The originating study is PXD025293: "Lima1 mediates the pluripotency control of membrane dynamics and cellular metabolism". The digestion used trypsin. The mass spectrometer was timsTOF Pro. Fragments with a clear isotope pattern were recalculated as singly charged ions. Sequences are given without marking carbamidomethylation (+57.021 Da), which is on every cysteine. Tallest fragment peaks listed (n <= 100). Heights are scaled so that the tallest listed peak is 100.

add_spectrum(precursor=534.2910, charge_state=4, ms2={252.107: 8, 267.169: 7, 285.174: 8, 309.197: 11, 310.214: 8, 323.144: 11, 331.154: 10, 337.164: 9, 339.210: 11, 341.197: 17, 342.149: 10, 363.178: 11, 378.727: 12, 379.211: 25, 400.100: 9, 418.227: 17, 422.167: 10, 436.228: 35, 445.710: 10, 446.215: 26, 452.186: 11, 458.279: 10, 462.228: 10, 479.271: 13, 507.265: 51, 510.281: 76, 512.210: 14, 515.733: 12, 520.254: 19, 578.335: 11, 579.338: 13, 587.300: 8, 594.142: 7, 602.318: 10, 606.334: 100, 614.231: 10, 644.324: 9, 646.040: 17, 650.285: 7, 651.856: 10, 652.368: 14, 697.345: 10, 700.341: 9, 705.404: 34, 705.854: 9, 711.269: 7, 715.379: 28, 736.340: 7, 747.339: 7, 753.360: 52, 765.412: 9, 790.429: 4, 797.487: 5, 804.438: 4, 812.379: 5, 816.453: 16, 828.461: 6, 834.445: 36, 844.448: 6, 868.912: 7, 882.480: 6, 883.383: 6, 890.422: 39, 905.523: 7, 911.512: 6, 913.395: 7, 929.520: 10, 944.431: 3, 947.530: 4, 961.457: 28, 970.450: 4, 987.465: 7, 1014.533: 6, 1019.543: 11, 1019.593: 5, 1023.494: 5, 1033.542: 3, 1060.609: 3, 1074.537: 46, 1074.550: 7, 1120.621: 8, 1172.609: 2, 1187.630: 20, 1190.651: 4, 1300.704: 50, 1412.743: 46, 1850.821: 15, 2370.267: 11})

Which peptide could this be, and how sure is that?
  AGGHLAVVELLLAHGADPTHR | 0.99

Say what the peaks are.
mz,ion
252.11,int GGH
323.14,b4
337.16,int AHGA
379.21,int GHLA
436.23,b5
445.71,y8++
479.27,a6
507.27,b6
510.28,y4
578.34,a7
606.33,b7
705.40,b8
715.38,y13++
736.34,y7-NH3
753.36,y7
834.45,b9
890.42,y8
929.52,b10-H2O
944.43,y9-NH3
947.53,b10
961.46,y9
1060.61,b11
1074.54,y10
1187.63,y11
1300.70,y12
1412.74,y13-NH3